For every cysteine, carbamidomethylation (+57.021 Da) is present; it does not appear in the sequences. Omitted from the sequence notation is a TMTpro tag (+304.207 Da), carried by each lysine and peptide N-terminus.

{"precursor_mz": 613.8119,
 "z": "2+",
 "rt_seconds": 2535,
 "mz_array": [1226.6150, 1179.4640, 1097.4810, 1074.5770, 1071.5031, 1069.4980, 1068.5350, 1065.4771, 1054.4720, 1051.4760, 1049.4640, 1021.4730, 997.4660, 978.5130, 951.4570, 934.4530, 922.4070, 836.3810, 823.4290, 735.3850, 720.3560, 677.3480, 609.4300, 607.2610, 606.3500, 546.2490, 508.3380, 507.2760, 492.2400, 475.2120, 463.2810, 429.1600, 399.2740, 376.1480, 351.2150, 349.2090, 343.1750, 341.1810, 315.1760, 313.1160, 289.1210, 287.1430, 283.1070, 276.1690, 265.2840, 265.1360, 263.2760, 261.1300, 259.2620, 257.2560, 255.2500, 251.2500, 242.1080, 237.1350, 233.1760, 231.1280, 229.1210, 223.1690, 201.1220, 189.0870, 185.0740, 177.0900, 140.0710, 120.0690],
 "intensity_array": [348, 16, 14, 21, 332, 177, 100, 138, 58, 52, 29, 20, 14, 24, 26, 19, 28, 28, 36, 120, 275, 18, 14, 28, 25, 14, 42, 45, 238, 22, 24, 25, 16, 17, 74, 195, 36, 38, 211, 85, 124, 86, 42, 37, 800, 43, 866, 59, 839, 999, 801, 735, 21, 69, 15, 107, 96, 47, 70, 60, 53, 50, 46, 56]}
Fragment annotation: y2 +TR = 276.1690, y4 +SE = 492.2400, y5 +D = 607.2610, y6 +L = 720.3560, b2 +SD = 507.2760, b4 +LD = 735.3850, b6 +SE = 951.4570, y4-NH3 = 475.2120, parent = 1226.6150
Putative peptide: SDLDSETR
Est. probability: 45%
Alternatives: something unlisted 55%

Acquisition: The sample derives from Cricetulus griseus. Sample details: run type: fraction series; strain: CHO-K1 GS; material: cells; extract: tryptic peptides, high pH reversed-phase fraction; fraction: fraction 1. enzyme=trypsin. Analysis was carried out on timsTOF Pro.